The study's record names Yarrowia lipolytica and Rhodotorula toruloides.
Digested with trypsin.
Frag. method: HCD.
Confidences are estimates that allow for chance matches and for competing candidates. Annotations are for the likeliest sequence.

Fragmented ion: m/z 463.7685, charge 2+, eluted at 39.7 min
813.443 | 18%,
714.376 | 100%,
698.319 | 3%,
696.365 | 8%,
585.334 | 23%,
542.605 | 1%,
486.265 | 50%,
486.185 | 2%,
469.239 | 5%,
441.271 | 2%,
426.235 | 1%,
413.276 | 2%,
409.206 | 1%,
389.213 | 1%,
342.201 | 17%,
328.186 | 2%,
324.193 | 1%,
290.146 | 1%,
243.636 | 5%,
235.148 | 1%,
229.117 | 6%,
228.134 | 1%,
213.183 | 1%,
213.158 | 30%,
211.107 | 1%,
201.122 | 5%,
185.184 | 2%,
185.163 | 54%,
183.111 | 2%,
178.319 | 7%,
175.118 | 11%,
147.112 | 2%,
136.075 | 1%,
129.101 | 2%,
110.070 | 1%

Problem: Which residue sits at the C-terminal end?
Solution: R = arginine.

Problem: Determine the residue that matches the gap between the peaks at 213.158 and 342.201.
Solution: Measured gap 129.043 versus residue mass 129.043: a match to glutamate (E).

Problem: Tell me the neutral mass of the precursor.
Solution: 925.522 Da = 2 × (m/z − 1.00728).

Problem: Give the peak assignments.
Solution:
- 714.38: y6
- 185.16: a2
- 486.27: y4
- 213.16: b2
- 585.33: y5
- 813.44: y7
- 342.20: b3
- 175.12: y1
- 696.37: y6-H2O
- 229.12: int. VE
- 243.64: y4^2
- 469.24: y4-NH3
- 201.12: int. VE-CO
- 413.28: a4
- 441.27: b4
- 328.19: int. VEV
- 389.21: y3
- 211.11: int. VE-H2O
- 290.15: y2
- 324.19: b3-H2O

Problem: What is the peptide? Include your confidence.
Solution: IVEVPVDR, confident, 99%

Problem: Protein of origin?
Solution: BY PROTMAP: gi|342320351|gb|EGU12292.1| putative Tubulin binding protein [Rhodotorula glutinis ATCC 204091] (FGENESH: predicted gene_18.55, A0A0K3CRB4, Rhodotorula toruloides), residues 973 to 980; it is shared, with other genes numbering 2.

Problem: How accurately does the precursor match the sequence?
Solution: Theoretical m/z 463.7689; mass error -0.9 ppm.

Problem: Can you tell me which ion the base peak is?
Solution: Assignment for m/z 714.376: y6, i.e. the last 6 residues (EVPVDR), charge 1+.